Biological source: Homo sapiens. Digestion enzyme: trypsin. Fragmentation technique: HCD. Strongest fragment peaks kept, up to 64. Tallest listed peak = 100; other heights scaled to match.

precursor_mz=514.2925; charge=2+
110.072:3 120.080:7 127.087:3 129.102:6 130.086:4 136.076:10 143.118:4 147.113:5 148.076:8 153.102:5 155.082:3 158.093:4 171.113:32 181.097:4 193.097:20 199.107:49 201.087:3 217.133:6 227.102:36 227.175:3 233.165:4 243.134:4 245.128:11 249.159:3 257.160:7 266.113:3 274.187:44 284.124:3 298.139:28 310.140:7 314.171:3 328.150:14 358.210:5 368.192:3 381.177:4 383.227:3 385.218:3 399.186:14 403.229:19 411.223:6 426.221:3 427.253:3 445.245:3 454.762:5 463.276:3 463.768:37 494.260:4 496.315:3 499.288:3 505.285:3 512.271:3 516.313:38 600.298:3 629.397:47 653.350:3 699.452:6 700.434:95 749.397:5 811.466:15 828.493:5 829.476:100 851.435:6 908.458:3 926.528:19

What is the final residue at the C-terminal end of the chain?
Arginine (R).

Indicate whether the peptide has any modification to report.
The answer is yes: deamidation on Q7.

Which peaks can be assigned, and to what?
y2 +VR 274.187 | y3 +Q(deam) 403.229 | y4 +L 516.313 | y5 +L 629.397 | y6 +A 700.434 | y7 +E 829.476 | y8 +P 926.528 | y8++ 463.768 | b2 +TP 199.107 | b3 +E 328.150 | b4 +A 399.186 | b5 +L 512.271 | y1-NH3 158.093 | y2-NH3 257.160 | y3-H2O 385.218 | y4-NH3 499.288 | y7-H2O 811.466 | y8-H2O++ 454.762 | b2-H2O 181.097 | b3-H2O 310.140 | b4-H2O 381.177 | b5-H2O 494.260 | a2 171.113 | precursor-H2O++ 505.285 | int(EA) 201.087 | int(PE) 227.102 | int(LL) 227.175 | int(LQ(deam)) 243.134 | int(PEA) 298.139 | int(EAL) 314.171 | int(PEAL) 411.223 | int(EALL) 427.253 | int(PEALLQ(deam)) 653.350

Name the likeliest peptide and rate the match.
1) TPEALLQ(deam)VR | 99%

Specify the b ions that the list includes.
b2, b3, b4 and b5.